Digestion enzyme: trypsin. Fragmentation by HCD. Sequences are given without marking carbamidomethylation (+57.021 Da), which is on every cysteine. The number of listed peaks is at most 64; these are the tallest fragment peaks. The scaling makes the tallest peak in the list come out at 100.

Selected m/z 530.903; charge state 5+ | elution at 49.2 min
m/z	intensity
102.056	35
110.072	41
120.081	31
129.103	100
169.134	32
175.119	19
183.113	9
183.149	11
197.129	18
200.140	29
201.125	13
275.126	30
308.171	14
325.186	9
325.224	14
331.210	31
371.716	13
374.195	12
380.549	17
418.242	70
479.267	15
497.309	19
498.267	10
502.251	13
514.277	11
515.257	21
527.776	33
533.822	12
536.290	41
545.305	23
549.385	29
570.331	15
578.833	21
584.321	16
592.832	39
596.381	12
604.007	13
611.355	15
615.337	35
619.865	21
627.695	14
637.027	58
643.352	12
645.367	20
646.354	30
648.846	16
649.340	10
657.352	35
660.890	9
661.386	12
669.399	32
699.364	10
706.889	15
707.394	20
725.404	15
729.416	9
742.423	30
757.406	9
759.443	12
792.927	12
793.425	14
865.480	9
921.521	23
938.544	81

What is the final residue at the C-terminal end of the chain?
Arginine [R].

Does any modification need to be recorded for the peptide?
No, none to report.

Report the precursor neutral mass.
From (m/z − 1.00728) × 5 we get 2649.479 Da.

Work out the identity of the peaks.
Imm-E 102.056, Imm-H 110.072, int. PV-CO 169.134, y1 175.119, int. VT-H2O 183.113, int. PV 197.129, int. AK 200.140, int. VT 201.125, b2 275.126, b5(2+) 308.171, int. PLN 325.186, int. KPV 325.224, y3 331.210, y7(2+) 371.716, b3 374.195, y4 418.242, b8(2+) 479.267, b4 502.251, y5-H2O 514.277, y5-NH3 515.257, b9-NH3(2+) 527.776, y10(2+) 533.822, b9(2+) 536.290, b10-NH3(2+) 584.321, b10(2+) 592.832, b16(3+) 604.007, y12-NH3(2+) 611.355, b5 615.337, y12(2+) 619.865, b17(3+) 637.027, y6 645.367, b11-NH3(2+) 648.846, b11(2+) 657.352, y13-NH3(2+) 660.890, y13-NH3(2+)+i 661.386, y13(2+) 669.399, b12(2+) 706.889, b12(2+)+i 707.394, y7 742.423, b13(2+) 757.406, b14(2+) 792.927, b14(2+)+i 793.425, y9-NH3 921.521, y9 938.544

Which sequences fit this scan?
1. HHVQIKDVNLEVTAKPVPLNSGVR (firm)